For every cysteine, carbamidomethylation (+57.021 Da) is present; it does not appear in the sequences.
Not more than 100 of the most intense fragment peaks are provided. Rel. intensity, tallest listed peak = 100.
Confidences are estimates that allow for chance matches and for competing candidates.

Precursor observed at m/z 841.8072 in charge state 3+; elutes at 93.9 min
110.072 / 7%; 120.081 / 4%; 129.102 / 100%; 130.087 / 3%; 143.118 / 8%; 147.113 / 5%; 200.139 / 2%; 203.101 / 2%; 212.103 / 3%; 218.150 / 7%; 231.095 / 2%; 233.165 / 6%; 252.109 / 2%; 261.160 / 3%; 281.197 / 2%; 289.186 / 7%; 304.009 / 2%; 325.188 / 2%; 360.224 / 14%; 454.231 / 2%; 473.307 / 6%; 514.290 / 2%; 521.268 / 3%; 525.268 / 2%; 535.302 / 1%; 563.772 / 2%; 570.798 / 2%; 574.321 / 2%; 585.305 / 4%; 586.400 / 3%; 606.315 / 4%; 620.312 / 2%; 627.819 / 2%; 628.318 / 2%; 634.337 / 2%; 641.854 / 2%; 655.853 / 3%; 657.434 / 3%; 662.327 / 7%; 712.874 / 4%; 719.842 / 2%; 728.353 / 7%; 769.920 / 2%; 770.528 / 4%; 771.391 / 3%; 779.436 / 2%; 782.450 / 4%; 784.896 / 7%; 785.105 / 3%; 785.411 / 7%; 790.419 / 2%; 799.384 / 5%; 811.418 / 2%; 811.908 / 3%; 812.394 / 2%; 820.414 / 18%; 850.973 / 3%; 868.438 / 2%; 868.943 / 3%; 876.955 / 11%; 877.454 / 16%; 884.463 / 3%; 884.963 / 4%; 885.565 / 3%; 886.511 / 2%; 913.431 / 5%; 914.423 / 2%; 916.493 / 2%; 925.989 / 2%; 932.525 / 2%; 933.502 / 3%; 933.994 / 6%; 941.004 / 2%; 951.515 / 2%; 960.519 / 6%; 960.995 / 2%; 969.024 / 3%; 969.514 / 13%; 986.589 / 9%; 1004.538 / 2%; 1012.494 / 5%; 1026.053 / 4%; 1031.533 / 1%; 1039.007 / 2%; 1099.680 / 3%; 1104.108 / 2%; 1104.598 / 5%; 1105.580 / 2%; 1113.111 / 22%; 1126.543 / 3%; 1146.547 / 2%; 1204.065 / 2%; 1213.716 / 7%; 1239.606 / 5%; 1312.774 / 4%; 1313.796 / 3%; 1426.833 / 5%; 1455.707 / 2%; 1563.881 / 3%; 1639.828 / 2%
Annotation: Imm-H 110.072, y1-18 129.102, y1-17 130.087, a2 143.118, y1 147.113, y2-18 200.139, int PN 212.103, y2 218.150, int HN 252.109, b3-18 281.197, y3 289.186, int PNL 325.188, y4 360.224, int PNLE 454.231, y5 473.307, int PNLEA 525.268, y6 586.400, b11(2+) 606.315, b12(2+) 655.853, y7 657.434, int PNLEAH 662.327, b13(2+) 712.874, y8 770.528, y15(2+) 782.450, y22(3+) 785.105, b15-17(2+) 811.418, y16(2+) 850.973, b16-18(2+) 868.438, b16-17(2+) 868.943, b16(2+) 877.454, y17(2+) 886.511, b17(2+) 933.994, b9 960.519, b18-17(2+) 960.995, b18(2+) 969.514, y10 986.589, b19(2+) 1026.053, y11 1099.680, y21-18(2+) 1104.108, y21-17(2+) 1104.598, y21(2+) 1113.111, y12 1213.716, y13 1312.774, y14 1426.833, y15 1563.881
Sequence: GIKPNLEAHHNVNITDLALIAAAK
ID confidence: very high
Close rivals: none
Modified residues: none
Elemental formula: C112H187N33O33
Calculated monoisotopic mass: 2522.3969 Da
Precursor mass error: +1.1 ppm
Matched intensity: 64%
Cleavages seen: 18 of 23
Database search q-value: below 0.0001
Organism: Helicobacter cinaedi
Residues the ladder does not order: G1-I2, P4-E7, T15-D16

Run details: Sample species: Helicobacter cinaedi CCUG 18818 = ATCC BAA-847. The protease used was trypsin. Which instrument? Q Exactive HF.